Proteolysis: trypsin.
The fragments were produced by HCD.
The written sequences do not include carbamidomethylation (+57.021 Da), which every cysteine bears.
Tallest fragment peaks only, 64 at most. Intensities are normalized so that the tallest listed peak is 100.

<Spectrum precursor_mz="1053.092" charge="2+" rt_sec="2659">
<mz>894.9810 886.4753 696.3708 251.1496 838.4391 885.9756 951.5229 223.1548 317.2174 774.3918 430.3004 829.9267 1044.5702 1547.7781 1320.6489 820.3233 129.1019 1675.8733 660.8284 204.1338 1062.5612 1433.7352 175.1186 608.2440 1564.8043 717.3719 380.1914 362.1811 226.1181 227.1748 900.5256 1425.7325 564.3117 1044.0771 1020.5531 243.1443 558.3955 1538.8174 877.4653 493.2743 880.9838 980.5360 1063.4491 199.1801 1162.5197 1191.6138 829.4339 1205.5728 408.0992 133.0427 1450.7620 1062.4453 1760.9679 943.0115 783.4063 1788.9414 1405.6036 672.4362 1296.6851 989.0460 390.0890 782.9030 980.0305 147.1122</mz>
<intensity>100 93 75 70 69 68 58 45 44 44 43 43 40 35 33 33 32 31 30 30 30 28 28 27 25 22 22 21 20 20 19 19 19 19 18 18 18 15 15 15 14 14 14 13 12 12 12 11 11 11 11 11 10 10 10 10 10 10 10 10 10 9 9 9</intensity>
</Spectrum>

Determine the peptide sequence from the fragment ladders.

The precursor at m/z 1053.092, charge 2+, has a neutral mass of 2104.169 Da.

y-ion series, C-terminus onward, starting at 19.018 (water plus a proton):
y1 147.1122: +128.0944 = K
y2 204.1338: +57.0216 = G
y3 317.2174: +113.0836 = L/I
y4 430.3004: +113.0830 = L/I
y5 558.3955: +128.0951 = K
y6 672.4362: +114.0407 = N
Subtracting the last y ion from MH+: 1432.74 = a stretch of undetermined residues

The b series goes from the N-terminus, and its starting value is a proton (1.007):
b2 251.1496: +250.1423 = a gap that could be H + L/I
b3 380.1914: +129.0418 = tentatively E
b4 493.2743: +113.0829 = L/I
b5 564.3117: +71.0374 = A
b 1062.5612: +498.2495 = a stretch of undetermined residues
b 1191.6138: +129.0526 = E
b 1320.6489: +129.0351 = E
b 1433.7352: +113.0863 = L/I
b 1547.7781: +114.0429 = N
b 1675.8733: +128.0952 = K
b 1788.9414: +113.0681 = L/I
Subtracting water and the last b ion from MH+: 298.22 = a stretch of undetermined residues

These singly charged ions give only part of the sequence: <250.1423><129.0418>LA<498.2495>EELNKLLGK. Each L may be isoleucine.

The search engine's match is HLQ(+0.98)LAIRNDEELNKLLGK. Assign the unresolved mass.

- HL: calculated 250.143, observed 250.1423
- Q(+0.98): calculated 129.043, observed 129.0418
- IRND: calculated 498.255, observed 498.2495
Peptide mass: 2104.164 Da (calculated).

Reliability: firm, 99%
Labelled peaks:
mz,ion
129.1019,y1-H2O
147.1122,y1
199.1801,internal LL-CO
204.1338,y2
223.1548,a2
227.1748,internal LL
243.1443,internal NK
251.1496,b2
317.2174,y3
362.1811,b3-H2O
380.1914,b3
430.3004,y4
493.2743,b4
558.3955,y5
564.3117,b5
660.8284,b11^2
672.4362,y6
717.3719,b12^2
774.3918,b13^2
829.4339,b14-H2O^2
829.9267,b14-NH3^2
838.4391,b14^2
885.9756,b15-H2O^2
886.4753,b15-NH3^2
894.9810,b15^2
943.0115,b16-NH3^2
951.5229,b16^2
980.0305,b17^2
980.5360,b17^2 iso1
1044.0771,precursor-H2O^2
1044.5702,precursor-NH3^2
1062.5612,b9
1191.6138,b10
1320.6489,b11
1433.7352,b12
1547.7781,b13
1675.8733,b14
1760.9679,a15
1788.9414,b15